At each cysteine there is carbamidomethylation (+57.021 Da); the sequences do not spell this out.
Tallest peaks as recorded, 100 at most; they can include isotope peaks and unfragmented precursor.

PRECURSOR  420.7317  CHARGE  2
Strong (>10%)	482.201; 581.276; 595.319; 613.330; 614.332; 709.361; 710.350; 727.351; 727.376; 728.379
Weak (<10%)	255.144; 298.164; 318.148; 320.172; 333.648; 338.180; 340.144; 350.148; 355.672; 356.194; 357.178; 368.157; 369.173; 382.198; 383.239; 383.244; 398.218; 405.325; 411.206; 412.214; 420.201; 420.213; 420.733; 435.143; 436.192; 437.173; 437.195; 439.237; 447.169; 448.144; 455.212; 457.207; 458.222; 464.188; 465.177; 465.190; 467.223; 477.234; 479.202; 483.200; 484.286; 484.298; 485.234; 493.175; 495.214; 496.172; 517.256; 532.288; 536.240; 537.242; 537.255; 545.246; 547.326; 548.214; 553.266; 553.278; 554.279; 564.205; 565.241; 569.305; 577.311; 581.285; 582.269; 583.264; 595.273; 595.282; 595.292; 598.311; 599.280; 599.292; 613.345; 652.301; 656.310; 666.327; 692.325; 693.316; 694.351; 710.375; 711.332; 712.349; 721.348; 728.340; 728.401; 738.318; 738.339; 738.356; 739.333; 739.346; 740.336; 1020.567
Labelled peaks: 298.164 is y5-H2O++ | 320.172 is internal THV-H2O | 338.180 is internal THV | 350.148 is internal ETH-H2O | 355.672 is y6-NH3++ | 357.178 is b3 | 368.157 is internal ETH | 383.239 is y3 | 412.214 is precursor-NH3++ | 420.733 is precursor++ | 458.222 is b4 | 467.223 is internal ETHV | 482.201 is internal NETH | 483.200 is internal NETH isotope | 484.286 is y4 | 595.282 is b5 | 595.319 is y5-H2O | 613.330 is y5 | 614.332 is y5 isotope | 694.351 is b6 | 709.361 is y6-H2O | 710.350 is y6-NH3 | 727.376 is y6 | 728.379 is y6 isotope
Rank 1: INETHVK
Confidence: 0.98
Mods: none
Calculated monoisotopic mass: 839.4501 Da
Mass error: -1.5 ppm
Explained intensity: 52%
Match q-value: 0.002
Source protein: Phosphoglucomutase/phosphomannomutase (NEF87_004644, A0ABY6I0Y3)
Protein positions: 155-161
Organism: Candidatus Lokiarchaeum
Order not shown by the fragments: none

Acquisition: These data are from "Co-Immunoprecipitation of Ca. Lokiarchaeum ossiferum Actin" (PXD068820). Sampled organism(s): Candidatus Lokiarchaeum ossiferum. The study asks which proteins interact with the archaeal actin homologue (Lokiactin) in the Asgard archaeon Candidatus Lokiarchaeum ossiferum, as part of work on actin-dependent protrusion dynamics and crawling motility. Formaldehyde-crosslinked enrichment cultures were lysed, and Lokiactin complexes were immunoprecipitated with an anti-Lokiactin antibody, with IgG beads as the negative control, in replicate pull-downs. Sample conditions: material: formaldehyde-crosslinked cell lysate; treatment: IgG beads (control); extract: immunoprecipitation, on-bead digest. Proteolysis: trypsin. Source instrument: timsTOF HT.